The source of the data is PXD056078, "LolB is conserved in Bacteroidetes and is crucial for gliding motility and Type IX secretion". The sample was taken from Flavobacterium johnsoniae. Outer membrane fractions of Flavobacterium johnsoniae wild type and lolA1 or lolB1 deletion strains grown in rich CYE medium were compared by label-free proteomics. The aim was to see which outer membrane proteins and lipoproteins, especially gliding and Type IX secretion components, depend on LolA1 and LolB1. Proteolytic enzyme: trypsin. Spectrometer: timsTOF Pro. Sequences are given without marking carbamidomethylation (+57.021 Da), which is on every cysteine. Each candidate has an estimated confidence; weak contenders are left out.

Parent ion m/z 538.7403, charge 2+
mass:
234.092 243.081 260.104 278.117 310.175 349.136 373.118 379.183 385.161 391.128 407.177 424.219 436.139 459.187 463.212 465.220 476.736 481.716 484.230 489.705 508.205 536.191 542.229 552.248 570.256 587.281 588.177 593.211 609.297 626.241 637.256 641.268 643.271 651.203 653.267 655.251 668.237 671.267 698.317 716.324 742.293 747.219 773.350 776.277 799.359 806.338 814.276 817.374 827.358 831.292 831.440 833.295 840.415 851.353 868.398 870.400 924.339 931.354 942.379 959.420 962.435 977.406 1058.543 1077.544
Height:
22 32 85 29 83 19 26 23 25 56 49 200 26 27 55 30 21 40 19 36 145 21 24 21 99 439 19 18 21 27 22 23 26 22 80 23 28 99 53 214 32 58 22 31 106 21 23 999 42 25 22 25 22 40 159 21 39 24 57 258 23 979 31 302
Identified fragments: 817.374: y6, 977.406: y7, 587.281: y4, 716.324: y5, 424.219: y3, 508.205: internal TEYN, 799.359: y6-H2O, 570.256: y4-NH3, 260.104: b2, 310.175: y2, 653.267: b5, 391.128: internal CTE, 698.317: y5-H2O, 373.118: internal CTE-H2O
Best hit: VCTEYNYK [0.99]
Modified residues: only the fixed ones | Molecular formula: C47H69N11O16S | Theoretical neutral mass: 1075.4644 Da | Explained intensity: 63% | Bonds covered: 6 of 7 | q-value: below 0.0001 | Organism: Flavobacterium johnsoniae | Precursor neutral mass: 1075.466 Da | Order not fixed by the main ion series: Y7-K8